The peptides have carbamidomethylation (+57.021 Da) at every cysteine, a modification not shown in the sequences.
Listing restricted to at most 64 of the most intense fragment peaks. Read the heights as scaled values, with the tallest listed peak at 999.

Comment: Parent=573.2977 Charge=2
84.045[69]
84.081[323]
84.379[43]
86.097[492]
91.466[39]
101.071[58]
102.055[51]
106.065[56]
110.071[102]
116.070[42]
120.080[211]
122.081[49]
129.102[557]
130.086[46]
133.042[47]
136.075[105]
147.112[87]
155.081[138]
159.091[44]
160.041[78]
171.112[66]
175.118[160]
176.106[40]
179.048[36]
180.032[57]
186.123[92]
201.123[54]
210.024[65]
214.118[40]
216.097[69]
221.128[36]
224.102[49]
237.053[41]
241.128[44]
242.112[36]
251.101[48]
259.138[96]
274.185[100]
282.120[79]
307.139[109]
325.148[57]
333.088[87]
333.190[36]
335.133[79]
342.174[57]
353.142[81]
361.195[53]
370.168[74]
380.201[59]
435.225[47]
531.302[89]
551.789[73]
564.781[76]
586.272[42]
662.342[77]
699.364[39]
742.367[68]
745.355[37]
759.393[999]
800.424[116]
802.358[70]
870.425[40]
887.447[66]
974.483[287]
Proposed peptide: (carb)-KSQPMGLWR
Certainty: more likely than not, 80%
Lower-ranked matches: K(carb)SQPMGLWR (less likely, 5%)
The fragments leave the site open.
Protein: Zinc-alpha-2-glycoprotein (AZGP1, P25311) | Measured neutral mass: 1144.581 Da
Interpreted peaks under the best match: 84.045 immonium Q-NH3 | 84.081 immonium K-NH3 | 86.097 immonium L/I | 101.071 immonium Q | 159.091 immonium W | 171.112 internal GL | 175.118 y1 | 216.097 internal SQ | 241.128 b2-H2O | 242.112 b2-NH3 | 259.138 b2 | 361.195 y2 | 370.168 b3-NH3 | 380.201 y6++ | 531.302 y4 | 564.781 precursor-NH3++ | 662.342 y5 | 742.367 y6-NH3 | 759.393 y6 | 870.425 y7-NH3 | 887.447 y7 | 974.483 y8

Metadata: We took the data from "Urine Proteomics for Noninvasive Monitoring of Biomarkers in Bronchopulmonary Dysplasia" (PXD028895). In terms of species, the sample is from Homo sapiens. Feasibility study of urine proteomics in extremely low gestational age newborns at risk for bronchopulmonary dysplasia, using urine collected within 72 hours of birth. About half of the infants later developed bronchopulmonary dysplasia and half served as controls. Sample conditions: material: urine; time: within 72 hours of birth; extract: MStern Blotting tryptic digest. Proteolysis: trypsin. Spectra were acquired by HCD fragmentation; the instrument was Q Exactive.